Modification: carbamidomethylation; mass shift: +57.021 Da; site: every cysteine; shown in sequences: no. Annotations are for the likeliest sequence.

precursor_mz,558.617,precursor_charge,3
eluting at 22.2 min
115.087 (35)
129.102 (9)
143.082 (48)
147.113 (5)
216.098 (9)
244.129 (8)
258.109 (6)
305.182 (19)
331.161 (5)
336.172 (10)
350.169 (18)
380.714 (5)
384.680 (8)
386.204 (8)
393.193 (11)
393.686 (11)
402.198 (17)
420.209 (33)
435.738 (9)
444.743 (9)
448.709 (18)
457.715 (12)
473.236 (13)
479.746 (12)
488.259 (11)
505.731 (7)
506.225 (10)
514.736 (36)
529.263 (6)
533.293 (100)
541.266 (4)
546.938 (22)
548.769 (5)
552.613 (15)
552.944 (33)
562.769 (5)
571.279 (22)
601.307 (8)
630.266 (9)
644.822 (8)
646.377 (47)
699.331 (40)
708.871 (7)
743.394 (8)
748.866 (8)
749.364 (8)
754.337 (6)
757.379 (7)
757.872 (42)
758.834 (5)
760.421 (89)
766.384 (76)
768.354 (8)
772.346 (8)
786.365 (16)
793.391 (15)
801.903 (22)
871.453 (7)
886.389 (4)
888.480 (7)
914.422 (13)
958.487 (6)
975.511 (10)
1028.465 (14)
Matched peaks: 115.087 = a2 | 129.102 = y1-H2O | 143.082 = b2 | 147.113 = y1 | 216.098 = int(SQ) | 244.129 = int(DK) | 258.109 = b3 | 305.182 = y3 | 331.161 = int(DKS) | 350.169 = b7(2+) | 380.714 = y7(2+) | 384.680 = b8-H2O(2+) | 386.204 = b4 | 393.686 = b8(2+) | 402.198 = y4-H2O | 420.209 = y4 | 435.738 = y8-H2O(2+) | 444.743 = y8(2+) | 448.709 = b9-H2O(2+) | 457.715 = b9(2+) | 473.236 = b5 | 479.746 = y9-NH3(2+) | 488.259 = y9(2+) | 505.731 = b10-H2O(2+) | 506.225 = b10-NH3(2+) | 514.736 = b10(2+) | 533.293 = y5 | 552.613 = precursor-H2O(3+) | 552.944 = precursor-NH3(3+) | 562.769 = b11-NH3(2+) | 571.279 = b11(2+) | 601.307 = y11(2+) | 644.822 = y12(2+) | 646.377 = y6 | 699.331 = b7 | 708.871 = y13(2+) | 743.394 = y7-NH3 | 757.379 = y14-H2O(2+) | 757.872 = y14-NH3(2+) | 760.421 = y7 | 766.384 = y14(2+) | 768.354 = b8-H2O | 786.365 = b8 | 793.391 = y15-NH3(2+) | 801.903 = y15(2+) | 871.453 = y8-NH3 | 888.480 = y8 | 914.422 = b9 | 958.487 = y9-NH3 | 975.511 = y9 | 1028.465 = b10
Interpretation: AADKSPESQNLIDGTK
Match confidence: very high, 99%
Not ruled out: nothing close
Elemental formula: C69H116N20O28 | Calculated mass: 1672.8268 Da | Explained intensity: 90%

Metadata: Experimental condition: run type: standard. Fragmentation was carried out by HCD. Origin: chemical peptide synthesis.